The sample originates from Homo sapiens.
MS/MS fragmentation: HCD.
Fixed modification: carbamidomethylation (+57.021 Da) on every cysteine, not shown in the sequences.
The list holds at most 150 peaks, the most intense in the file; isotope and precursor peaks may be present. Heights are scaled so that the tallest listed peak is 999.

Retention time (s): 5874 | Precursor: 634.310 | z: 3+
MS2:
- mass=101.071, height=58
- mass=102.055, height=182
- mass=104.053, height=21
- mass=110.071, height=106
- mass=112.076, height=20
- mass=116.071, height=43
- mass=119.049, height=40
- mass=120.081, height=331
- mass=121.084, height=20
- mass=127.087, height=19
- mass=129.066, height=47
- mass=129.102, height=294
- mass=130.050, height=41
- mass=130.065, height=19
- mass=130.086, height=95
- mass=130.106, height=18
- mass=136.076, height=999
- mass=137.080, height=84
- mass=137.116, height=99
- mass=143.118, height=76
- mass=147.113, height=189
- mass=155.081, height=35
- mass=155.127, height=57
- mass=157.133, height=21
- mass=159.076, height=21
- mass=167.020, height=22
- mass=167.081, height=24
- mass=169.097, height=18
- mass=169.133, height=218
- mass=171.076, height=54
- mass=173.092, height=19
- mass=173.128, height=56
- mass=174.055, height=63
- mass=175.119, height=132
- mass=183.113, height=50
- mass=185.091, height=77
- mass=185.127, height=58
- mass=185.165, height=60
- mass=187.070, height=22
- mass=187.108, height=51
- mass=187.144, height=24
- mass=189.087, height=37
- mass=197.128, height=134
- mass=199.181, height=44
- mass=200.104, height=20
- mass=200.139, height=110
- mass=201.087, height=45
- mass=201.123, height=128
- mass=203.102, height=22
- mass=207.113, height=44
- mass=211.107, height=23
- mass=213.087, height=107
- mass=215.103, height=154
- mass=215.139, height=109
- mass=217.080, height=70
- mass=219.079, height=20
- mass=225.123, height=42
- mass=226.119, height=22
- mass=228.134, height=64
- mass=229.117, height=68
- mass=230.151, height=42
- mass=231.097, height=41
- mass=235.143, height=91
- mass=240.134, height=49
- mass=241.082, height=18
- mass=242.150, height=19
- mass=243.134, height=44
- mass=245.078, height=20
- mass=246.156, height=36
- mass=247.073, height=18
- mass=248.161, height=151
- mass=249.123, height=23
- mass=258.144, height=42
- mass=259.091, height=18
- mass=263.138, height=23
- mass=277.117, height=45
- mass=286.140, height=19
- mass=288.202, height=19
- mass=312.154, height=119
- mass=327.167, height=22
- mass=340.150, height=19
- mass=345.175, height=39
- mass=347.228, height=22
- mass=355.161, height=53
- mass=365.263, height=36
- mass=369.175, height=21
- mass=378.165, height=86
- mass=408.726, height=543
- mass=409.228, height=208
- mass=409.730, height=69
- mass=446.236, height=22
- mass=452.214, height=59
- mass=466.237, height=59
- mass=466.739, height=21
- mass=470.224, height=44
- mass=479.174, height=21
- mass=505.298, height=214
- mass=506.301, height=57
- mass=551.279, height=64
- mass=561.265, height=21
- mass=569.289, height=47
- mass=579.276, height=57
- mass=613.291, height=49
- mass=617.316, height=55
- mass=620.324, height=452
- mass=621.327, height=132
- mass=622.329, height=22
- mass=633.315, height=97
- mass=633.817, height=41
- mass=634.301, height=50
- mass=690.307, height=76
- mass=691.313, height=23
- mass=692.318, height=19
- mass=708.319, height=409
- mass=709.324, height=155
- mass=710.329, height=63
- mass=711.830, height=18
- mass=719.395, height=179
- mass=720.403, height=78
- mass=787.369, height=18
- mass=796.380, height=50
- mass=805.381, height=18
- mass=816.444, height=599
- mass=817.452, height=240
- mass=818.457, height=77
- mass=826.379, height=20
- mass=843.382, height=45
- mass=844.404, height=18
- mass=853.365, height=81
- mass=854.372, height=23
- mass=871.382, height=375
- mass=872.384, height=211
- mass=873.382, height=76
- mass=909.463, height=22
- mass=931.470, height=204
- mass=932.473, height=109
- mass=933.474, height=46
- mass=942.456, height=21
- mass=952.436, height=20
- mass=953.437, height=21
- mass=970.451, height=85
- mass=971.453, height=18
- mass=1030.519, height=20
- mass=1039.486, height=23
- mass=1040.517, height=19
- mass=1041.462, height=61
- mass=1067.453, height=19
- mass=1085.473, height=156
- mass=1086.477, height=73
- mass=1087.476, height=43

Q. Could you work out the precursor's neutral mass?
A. Taking the proton mass 1.00728 off the m/z and then multiplying by 3 gives 1899.908 Da.

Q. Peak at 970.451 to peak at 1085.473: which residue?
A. With a residue mass of 115.027, aspartate (D) matches the gap of 115.022.

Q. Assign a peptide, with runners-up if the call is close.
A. KTDSFEYVDPVDGTVTK
Reliability: confident, 99%

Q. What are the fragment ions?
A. 147.11 is y1+; 248.16 is y2+; 347.23 is y3+; 505.30 is y5+; 620.32 is y6+; 719.40 is y7+; 816.44 is y8+; 408.73 is y8++; 931.47 is y9+; 466.24 is y9++; 230.15 is b2+; 345.18 is b3+; 173.09 is b3++; 579.28 is b5+; 708.32 is b6+; 871.38 is b7+; 970.45 is b8+; 1085.47 is b9+; 129.10 is y1-H2O+; 130.09 is y1-NH3+; 116.07 is y2-NH3++; 327.17 is b3-H2O+; 561.27 is b5-H2O+; 690.31 is b6-H2O+; 853.37 is b7-H2O+; 952.44 is b8-H2O+; 551.28 is a5+; 843.38 is a7+; 942.46 is a8+; 159.08 is internal-GT; 169.13 is internal-PV-CO; 173.13 is internal-TV-CO; 183.11 is internal-TV-H2O; 185.09 is internal-DP-CO; 187.11 is internal-VD-CO; 189.09 is internal-TD-CO; 197.13 is internal-PV; 201.12 is internal-TV; 213.09 is internal-DP; 215.10 is internal-VD; 217.08 is internal-TD; 235.14 is internal-YV-CO; 240.13 is internal-GTV-H2O; 249.12 is internal-FE-CO; 258.14 is internal-GTV; 263.14 is internal-YV; 277.12 is internal-FE; 312.15 is internal-VDP; 369.18 is internal-PVDG; 378.17 is internal-YVD; 470.22 is internal-PVDGT; 479.17 is internal-DSFE; 569.29 is internal-PVDGTV; 102.06 is immonium E; 120.08 is immonium F; 136.08 is immonium Y; 121.08 is immonium F M+1; 137.08 is immonium Y M+1; 409.23 is y8++ M+1; 409.73 is y8++ M+2; 466.74 is y9++ M+1; 506.30 is y5+ M+1; 621.33 is y6+ M+1; 622.33 is y6+ M+2; 691.31 is b6-H2O+ M+1; 692.32 is b6-H2O+ M+2; 709.32 is b6+ M+1; 710.33 is b6+ M+2; 720.40 is y7+ M+1; 817.45 is y8+ M+1; 818.46 is y8+ M+2; 854.37 is b7-H2O+ M+1; 872.38 is b7+ M+1; 873.38 is b7+ M+2; 932.47 is y9+ M+1; 933.47 is y9+ M+2; 953.44 is b8-H2O+ M+1; 971.45 is b8+ M+1; 1086.48 is b9+ M+1; 1087.48 is b9+ M+2

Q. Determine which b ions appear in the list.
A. b2, b3, b5, b6, b7, b8 and b9.

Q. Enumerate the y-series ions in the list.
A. y1, y2, y3, y5, y6, y7, y8 and y9.